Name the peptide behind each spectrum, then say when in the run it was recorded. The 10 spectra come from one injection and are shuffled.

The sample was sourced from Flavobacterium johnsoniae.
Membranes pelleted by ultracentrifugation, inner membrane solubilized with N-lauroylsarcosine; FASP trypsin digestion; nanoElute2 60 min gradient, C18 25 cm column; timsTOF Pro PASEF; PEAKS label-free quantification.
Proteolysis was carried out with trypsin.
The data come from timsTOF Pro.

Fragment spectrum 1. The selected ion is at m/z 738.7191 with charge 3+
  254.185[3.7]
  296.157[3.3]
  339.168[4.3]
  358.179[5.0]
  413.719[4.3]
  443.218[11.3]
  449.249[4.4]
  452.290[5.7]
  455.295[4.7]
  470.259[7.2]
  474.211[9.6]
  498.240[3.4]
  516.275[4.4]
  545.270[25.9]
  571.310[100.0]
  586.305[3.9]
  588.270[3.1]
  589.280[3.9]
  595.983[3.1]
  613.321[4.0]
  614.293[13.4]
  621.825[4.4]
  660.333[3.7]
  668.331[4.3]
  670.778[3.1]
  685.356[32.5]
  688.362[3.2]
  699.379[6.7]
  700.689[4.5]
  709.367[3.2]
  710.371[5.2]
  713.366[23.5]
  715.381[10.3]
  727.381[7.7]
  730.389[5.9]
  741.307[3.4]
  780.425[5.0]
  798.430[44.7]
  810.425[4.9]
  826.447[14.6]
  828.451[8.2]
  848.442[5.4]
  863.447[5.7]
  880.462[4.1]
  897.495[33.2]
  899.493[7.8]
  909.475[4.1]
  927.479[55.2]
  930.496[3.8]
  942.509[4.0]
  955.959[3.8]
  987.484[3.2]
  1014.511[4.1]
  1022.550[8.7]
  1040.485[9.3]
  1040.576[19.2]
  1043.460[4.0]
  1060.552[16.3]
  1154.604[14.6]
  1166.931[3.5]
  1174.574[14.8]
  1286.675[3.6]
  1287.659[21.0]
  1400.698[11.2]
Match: VPSNFPALAYNIELNPPTEK, 0.99
Assigned peaks:
mz,ion
470.259,NIEL internal
545.270,b5
571.310,y5
614.293,PSNFPA internal
668.331,y6-NH3
685.356,y6
713.366,b7
780.425,y7-H2O
798.430,y7
826.447,b8
880.462,b9-NH3
897.495,b9
909.475,y8-H2O
927.479,y8
1022.550,y9-H2O
1040.576,y9
1060.552,b10
1154.604,y10
1174.574,b11
1287.659,b12
RT (min): 48.6

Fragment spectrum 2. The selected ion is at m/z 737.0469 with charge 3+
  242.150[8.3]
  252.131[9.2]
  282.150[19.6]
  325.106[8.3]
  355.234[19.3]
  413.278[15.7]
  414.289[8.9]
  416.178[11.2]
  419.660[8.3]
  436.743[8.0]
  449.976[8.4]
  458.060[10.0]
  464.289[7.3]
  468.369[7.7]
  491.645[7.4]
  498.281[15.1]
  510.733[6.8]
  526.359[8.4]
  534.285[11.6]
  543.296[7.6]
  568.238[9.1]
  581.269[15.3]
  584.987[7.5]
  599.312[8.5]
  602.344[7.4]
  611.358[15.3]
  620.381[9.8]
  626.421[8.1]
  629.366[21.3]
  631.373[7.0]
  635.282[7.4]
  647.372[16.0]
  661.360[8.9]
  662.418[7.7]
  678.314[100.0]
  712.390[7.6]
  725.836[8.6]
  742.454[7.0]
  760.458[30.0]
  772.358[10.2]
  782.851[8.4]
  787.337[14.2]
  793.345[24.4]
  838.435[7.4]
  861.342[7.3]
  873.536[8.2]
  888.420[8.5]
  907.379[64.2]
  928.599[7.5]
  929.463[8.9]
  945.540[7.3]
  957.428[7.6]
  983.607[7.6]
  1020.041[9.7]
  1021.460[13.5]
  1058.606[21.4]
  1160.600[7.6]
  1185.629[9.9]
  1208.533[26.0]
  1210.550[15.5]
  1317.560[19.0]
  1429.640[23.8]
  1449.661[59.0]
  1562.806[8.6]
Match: SFISVLILQGMINDPSTDMK, 0.99
Assigned peaks:
mz,ion
242.150,LQ internal
355.234,ILQ internal
510.733,y9++
534.285,b5
581.269,y5
629.366,b6-H2O
647.372,b6
678.314,y6
742.454,b7-H2O
760.458,b7
793.345,y7
838.435,y15++
873.536,b8
907.379,y8
983.607,b9-H2O
1058.606,b10
1208.533,y11
1449.661,y13
RT (min): 61.9

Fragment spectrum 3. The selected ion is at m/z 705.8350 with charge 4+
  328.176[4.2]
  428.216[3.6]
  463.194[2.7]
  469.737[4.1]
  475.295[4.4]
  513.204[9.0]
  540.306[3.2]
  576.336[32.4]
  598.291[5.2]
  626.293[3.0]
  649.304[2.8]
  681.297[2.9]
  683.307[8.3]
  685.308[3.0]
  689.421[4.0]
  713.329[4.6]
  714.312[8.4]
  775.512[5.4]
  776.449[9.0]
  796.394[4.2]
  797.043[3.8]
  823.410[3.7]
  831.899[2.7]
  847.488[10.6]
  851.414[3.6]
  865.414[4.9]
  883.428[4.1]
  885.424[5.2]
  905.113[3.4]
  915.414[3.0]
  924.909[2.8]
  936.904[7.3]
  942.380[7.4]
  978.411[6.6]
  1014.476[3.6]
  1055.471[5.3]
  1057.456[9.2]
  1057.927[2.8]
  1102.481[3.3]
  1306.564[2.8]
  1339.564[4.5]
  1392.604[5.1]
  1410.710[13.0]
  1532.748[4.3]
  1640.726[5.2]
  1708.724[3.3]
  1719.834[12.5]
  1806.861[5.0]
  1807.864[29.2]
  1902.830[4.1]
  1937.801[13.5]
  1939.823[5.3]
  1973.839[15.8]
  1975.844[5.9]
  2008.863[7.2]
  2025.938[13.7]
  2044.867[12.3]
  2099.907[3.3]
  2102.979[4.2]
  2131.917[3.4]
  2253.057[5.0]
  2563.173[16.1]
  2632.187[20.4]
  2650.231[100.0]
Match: AVSSSHNISMSGGGEHGNYTASITSIQK, 0.99
Assigned peaks:
mz,ion
475.295,y4
576.336,y5
683.307,b7
689.421,y6
776.449,y7
796.394,b8
797.043,y23+++
823.410,y16-NH3++
831.899,y16++
847.488,y8
851.414,y17-H2O++
865.414,b9-H2O
883.428,b9
936.904,b19++
978.411,b20-H2O++
1014.476,b10
1057.456,b22-H2O++
1057.927,b22-NH3++
1719.834,y17
1806.861,y18
1973.839,b20
2044.867,b21
2131.917,b22
2563.173,y25
2632.187,y26-H2O
2650.231,y26
RT (min): 26.3

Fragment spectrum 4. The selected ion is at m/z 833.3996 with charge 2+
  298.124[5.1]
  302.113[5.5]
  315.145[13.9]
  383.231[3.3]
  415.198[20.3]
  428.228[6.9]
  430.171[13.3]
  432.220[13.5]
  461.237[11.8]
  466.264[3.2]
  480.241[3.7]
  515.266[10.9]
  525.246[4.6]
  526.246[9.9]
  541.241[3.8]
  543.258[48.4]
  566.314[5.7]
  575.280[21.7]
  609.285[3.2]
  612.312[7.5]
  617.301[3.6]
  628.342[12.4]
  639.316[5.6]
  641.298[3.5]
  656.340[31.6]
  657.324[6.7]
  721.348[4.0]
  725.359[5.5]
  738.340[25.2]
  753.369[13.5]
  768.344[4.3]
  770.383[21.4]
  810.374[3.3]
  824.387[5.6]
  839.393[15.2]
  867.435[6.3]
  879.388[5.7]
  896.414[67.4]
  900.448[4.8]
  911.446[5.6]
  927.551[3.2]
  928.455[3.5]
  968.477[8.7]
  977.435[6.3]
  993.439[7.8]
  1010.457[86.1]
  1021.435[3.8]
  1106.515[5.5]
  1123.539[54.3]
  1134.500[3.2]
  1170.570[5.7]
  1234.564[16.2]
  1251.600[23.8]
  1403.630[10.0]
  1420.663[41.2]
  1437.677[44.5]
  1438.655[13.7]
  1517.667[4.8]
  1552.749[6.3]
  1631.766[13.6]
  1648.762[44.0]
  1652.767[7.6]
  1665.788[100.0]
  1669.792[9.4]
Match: IDWQLNGTYNGEQK, 0.99
Assigned peaks:
mz,ion
302.113,DW internal
315.145,WQ internal
415.198,b3
428.228,WQL internal
430.171,DWQ internal
461.237,y4
515.266,a4
525.246,b4-H2O
543.258,b4
575.280,y5
617.301,y11-H2O++
639.316,b5-NH3
656.340,b5
738.340,y6
768.344,y13-NH3++
770.383,b6
810.374,b7-NH3
824.387,precursor-H2O++
839.393,y7
879.388,y8-NH3
896.414,y8
928.455,b8
993.439,y9-NH3
1010.457,y9
1106.515,y10-NH3
1123.539,y10
1234.564,y11-NH3
1251.600,y11
1420.663,y12-NH3
1437.677,y12
1665.788,precursor
RT (min): 33.4

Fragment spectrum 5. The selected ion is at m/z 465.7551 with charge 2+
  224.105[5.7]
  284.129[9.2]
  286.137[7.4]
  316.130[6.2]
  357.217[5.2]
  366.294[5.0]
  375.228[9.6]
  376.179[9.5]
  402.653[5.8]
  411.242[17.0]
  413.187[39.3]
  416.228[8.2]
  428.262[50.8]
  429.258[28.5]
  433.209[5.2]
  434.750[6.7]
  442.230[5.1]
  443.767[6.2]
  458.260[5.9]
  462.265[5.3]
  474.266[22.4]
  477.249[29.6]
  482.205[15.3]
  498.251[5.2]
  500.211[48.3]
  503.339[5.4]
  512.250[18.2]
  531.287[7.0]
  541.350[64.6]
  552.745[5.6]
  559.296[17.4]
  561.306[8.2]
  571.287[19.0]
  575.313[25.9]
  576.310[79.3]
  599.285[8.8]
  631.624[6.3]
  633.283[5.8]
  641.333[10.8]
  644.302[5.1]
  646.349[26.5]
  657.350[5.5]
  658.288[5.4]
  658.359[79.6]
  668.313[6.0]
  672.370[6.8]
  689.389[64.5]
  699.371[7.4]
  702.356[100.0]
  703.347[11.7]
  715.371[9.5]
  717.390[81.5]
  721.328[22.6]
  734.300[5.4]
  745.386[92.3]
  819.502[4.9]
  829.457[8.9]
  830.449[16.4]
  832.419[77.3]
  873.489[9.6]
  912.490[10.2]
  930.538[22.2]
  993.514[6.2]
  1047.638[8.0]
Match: GKSPWEVK, 0.99
Assigned peaks:
mz,ion
357.217,y3-H2O
375.228,y3
561.306,y4
641.333,y5-NH3
658.359,y5
668.313,b6-NH3
745.386,y6
873.489,y7
RT (min): 18.0

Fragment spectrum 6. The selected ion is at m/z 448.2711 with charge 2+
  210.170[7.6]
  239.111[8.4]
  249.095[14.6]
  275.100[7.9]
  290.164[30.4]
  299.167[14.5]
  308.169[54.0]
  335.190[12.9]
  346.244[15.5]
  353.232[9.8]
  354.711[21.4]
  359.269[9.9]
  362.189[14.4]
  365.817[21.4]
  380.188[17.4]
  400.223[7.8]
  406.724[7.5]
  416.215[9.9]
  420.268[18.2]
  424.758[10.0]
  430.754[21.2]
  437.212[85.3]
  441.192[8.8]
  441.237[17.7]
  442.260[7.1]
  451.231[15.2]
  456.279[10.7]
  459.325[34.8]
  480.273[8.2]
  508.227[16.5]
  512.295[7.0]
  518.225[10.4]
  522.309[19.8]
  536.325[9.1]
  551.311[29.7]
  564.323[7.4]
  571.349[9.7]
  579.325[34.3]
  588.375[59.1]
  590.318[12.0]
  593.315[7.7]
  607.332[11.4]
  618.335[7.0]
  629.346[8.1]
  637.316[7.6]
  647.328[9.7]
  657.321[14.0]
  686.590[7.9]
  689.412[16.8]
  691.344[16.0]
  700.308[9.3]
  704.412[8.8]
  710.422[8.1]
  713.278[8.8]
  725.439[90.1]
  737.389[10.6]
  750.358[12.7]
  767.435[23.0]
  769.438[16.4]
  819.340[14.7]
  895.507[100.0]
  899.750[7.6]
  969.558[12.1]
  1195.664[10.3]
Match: GLHEIAKK, 0.98
Assigned peaks:
mz,ion
290.164,b3-H2O
308.169,b3
346.244,y3
354.711,y6-NH3++
437.212,b4
451.231,HEIA internal
459.325,y4
571.349,y5-NH3
588.375,y5
725.439,y6
RT (min): 5.4

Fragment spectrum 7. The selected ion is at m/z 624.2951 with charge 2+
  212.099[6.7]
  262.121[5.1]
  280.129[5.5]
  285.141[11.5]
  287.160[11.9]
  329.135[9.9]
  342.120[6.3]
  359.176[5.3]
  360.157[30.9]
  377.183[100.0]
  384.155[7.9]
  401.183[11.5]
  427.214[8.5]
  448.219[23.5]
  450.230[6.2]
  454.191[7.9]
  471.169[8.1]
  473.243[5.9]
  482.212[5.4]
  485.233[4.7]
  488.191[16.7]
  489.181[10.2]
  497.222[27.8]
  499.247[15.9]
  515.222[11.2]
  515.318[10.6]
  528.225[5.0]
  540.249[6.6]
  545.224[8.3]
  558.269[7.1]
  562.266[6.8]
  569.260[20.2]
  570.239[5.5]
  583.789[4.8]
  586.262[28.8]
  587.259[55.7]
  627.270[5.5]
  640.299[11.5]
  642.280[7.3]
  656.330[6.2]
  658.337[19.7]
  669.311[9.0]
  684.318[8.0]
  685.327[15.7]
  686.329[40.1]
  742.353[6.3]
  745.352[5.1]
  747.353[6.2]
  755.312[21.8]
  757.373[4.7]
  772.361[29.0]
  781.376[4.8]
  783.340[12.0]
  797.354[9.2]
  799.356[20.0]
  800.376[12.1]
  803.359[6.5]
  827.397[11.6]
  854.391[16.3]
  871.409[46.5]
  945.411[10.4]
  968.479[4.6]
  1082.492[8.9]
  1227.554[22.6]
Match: VWWDVNAPNF, 0.99
Assigned peaks:
mz,ion
262.121,y2-H2O
280.129,y2
360.157,y3-NH3
377.183,y3
401.183,WDV internal
448.219,y4
488.191,WWD internal
515.222,WDVN internal
562.266,y5
569.260,b4-H2O
587.259,b4
658.337,a5
686.329,b5
783.340,b6-NH3
800.376,b6
854.391,b7-NH3
871.409,b7
945.411,y8-NH3
968.479,b8
1082.492,b9
RT (min): 54.2

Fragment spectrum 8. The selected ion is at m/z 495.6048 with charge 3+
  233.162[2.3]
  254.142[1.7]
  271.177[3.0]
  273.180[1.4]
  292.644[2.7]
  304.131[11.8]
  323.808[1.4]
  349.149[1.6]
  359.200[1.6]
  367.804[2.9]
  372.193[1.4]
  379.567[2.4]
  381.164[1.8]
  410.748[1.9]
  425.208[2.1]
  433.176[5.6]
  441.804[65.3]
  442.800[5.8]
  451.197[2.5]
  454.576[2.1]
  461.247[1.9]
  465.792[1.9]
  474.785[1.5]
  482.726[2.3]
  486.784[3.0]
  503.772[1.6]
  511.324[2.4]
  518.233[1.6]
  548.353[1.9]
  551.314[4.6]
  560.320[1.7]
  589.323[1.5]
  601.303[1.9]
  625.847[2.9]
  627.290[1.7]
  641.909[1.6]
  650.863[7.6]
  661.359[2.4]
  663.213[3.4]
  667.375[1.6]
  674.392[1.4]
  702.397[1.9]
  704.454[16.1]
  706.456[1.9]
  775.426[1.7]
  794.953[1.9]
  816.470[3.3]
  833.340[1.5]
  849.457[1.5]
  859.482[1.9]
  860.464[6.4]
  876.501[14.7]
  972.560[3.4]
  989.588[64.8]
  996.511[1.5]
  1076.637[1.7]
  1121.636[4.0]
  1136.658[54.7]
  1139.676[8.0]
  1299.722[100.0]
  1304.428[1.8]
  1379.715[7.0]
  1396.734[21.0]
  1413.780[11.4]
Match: ANYFLGDRFIIR, 0.99
Assigned peaks:
mz,ion
271.177,y2-NH3
349.149,b3
486.784,y8-NH3++
548.353,y4
560.320,y9-NH3++
704.454,y5
859.482,y7-NH3
876.501,y7
972.560,y8-NH3
989.588,y8
1136.658,y9
1299.722,y10
1396.734,y11-NH3
1413.780,y11
RT (min): 41.6

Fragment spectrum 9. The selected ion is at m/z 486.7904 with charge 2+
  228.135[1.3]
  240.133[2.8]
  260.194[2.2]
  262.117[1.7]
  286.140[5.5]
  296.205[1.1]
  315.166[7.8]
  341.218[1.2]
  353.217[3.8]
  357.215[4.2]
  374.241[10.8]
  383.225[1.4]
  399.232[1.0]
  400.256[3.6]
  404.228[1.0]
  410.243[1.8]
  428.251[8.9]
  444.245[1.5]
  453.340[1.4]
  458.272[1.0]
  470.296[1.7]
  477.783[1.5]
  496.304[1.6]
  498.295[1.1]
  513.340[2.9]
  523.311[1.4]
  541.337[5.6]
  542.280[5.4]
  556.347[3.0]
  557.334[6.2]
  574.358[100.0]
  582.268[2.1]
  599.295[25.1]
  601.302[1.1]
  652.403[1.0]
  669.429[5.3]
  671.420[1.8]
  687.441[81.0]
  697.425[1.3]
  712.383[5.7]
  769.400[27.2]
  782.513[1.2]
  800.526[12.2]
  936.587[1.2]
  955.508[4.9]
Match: GDIISLNLK, 0.99
Assigned peaks:
mz,ion
228.135,LN internal
260.194,y2
286.140,b3
315.166,SLN internal
341.218,LNL internal
357.215,y3-NH3
374.241,y3
428.251,ISLN internal
470.296,y4-NH3
477.783,precursor-H2O++
556.347,y5-H2O
557.334,y5-NH3
574.358,y5
669.429,y6-H2O
687.441,y6
782.513,y7-H2O
800.526,y7
Another precursor seems to contribute: GFGLGGFYR [z=2] - b3 262.117, y5 599.295, y6 712.383, y7 769.400
RT (min): 38.8

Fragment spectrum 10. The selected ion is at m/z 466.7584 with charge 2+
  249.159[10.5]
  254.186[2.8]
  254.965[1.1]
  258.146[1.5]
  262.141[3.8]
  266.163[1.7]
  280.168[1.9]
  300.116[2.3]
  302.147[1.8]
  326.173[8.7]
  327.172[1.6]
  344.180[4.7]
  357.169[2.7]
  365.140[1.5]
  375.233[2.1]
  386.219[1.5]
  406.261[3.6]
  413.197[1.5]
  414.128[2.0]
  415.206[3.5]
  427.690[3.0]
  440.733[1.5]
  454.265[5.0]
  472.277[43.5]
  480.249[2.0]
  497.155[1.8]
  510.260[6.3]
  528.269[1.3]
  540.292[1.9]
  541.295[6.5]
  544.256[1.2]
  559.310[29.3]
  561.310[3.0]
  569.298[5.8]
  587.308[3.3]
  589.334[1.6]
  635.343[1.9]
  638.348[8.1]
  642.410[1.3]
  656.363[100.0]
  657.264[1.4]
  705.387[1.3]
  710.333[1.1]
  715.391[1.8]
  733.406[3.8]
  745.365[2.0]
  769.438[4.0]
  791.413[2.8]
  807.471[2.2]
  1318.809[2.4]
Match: YLPSPLDK, 0.99
Assigned peaks:
mz,ion
249.159,a2
262.141,y2
326.173,PLD internal
454.265,y4-H2O
472.277,y4
510.260,PSPLD internal
541.295,y5-H2O
559.310,y5
638.348,y6-H2O
656.363,y6
RT (min): 28.8